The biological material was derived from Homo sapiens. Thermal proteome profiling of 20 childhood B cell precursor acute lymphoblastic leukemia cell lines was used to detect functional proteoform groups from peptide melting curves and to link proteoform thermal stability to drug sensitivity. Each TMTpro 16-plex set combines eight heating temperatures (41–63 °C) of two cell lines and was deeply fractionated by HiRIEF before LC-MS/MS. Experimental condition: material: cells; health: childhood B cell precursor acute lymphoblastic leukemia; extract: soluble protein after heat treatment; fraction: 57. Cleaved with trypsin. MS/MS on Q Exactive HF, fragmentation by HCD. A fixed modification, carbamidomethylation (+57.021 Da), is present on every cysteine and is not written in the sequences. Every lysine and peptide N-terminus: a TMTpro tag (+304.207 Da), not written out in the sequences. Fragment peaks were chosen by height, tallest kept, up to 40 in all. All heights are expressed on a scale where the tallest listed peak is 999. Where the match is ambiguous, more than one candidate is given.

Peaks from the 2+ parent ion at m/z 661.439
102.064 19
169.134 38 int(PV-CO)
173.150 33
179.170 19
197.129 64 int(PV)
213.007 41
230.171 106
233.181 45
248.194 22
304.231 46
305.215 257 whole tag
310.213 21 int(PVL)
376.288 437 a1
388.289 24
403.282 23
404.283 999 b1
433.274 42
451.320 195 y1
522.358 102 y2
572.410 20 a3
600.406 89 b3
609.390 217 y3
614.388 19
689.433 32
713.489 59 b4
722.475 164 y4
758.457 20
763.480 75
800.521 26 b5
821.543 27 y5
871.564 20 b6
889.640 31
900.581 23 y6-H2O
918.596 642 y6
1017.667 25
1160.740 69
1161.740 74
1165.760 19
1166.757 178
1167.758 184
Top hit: VPVLSAK
Conf.: high, 99%
Calculated mass: 1320.8626 Da; Matched intensity: 75%; Bond coverage: 6 of 6; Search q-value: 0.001; Protein match: Transaldolase (TALDO1, P37837); Protein positions: 271-277; Species: Homo sapiens; Measured neutral mass: 1320.863 Da; Order not fixed by the main ion series: none